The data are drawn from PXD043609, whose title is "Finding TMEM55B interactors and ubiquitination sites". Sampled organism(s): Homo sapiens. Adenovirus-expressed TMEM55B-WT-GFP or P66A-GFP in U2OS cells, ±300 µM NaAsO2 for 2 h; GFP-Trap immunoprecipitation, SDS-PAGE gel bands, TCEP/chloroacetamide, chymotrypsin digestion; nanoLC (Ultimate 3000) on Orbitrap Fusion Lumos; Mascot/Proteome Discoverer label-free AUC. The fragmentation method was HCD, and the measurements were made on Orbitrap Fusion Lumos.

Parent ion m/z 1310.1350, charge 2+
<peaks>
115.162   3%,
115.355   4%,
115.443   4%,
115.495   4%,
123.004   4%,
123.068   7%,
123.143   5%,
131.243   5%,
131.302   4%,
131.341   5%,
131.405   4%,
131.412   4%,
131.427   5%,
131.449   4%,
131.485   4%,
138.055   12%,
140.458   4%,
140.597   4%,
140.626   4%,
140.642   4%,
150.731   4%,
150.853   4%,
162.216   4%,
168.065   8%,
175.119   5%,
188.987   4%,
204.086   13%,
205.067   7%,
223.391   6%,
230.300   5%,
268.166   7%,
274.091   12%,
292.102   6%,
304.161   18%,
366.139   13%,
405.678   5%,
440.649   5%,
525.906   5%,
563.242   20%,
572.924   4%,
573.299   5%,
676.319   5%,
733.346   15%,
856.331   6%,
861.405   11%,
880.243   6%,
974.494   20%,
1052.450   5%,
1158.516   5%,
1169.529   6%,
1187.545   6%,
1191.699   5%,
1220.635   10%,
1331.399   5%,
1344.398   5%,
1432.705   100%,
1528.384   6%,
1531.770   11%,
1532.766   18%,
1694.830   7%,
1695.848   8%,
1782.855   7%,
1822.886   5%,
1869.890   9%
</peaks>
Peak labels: y13 at 1432.705; y5 at 563.242; y9 at 974.494; y2 at 304.161; y14 iso1 at 1532.766; y7 at 733.346; y8 at 861.405; y14 at 1531.770; y11 at 1220.635; b17-NH3 at 1869.890; y15 iso1 at 1695.848; y15 at 1694.830; b11 at 1187.545; b11-H2O at 1169.529; y6 at 676.319; y1 at 175.119; b6-H2O at 573.299
What it could be: {"SLLGGYC[Carbamidomethyl]SSYVPDFVLQGIGSDER": "90%"}
Formula: C115H175N29O39S | Share of listed intensity explained: 51% | Cleavages seen: 11 of 23 | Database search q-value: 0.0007 | Source protein: Folliculin-interacting protein 1 (FNIP1, Q8TF40) | Location: 999-1022 | Precursor neutral mass: 2618.255 Da | Residues whose order the peaks leave open: S1-S9, P12-D13, F14-V15, G20-D22